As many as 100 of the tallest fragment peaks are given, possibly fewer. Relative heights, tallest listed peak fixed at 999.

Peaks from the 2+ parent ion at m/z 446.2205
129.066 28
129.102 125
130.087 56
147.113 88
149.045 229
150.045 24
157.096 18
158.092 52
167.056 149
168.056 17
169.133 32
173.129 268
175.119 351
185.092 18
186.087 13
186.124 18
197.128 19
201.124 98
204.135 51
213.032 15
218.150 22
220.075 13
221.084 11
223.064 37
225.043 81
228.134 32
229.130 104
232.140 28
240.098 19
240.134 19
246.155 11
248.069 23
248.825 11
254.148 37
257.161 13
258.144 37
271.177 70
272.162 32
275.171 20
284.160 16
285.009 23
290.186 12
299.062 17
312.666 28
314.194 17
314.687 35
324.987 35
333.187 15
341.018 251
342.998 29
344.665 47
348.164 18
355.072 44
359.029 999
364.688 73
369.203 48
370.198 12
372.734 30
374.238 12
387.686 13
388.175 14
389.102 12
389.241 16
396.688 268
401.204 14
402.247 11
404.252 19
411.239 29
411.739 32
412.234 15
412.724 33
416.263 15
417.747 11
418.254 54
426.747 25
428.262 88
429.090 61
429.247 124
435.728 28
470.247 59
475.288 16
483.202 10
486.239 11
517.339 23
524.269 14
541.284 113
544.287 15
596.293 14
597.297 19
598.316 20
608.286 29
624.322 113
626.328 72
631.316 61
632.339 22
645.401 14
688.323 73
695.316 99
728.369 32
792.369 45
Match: VPSQM[Oxidation]SAR (99%)
Modified residues: oxidation on M5 | Formula: C35H62N12O13S | Calculated monoisotopic mass: 890.4280 Da | Error: -1.7 ppm | Share of listed intensity explained: 22% | Bond coverage: 6 of 7 | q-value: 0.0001 | Protein: Vitellogenin domain-containing protein (apobb.1, A0A8C4GX89) | Residues: 3463-3470
Annotated peaks: 175.12 is y1+, 396.69 is y7++, 229.13 is y2-NH3+, 695.32 is y6+, 364.69 is y7-CH4SO++, 631.32 is y6-CH4SO+, 158.09 is y1-NH3+, 792.37 is y7+, 728.37 is y7-CH4SO+, 169.13 is a2+, 608.29 is y5+, 197.13 is b2+, 348.16 is y6++, 284.16 is b3+, 544.29 is y5-CH4SO+, 333.19 is y3+, 388.18 is y7-NH3++, 387.69 is y7-H2O++, 246.16 is y2+
Likely interfering peptide: SLM[Oxidation]ATHGR (2+), giving 201.12 is b2+, 232.14 is y2+, 369.20 is y3+, 470.25 is y4+, 541.28 is y5+, 688.32 is y6+

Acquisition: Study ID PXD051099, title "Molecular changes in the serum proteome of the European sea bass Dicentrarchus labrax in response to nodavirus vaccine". Origin (species): Dicentrarchus labrax. The protease here was trypsin. Note that the instrument was Orbitrap Exploris 480.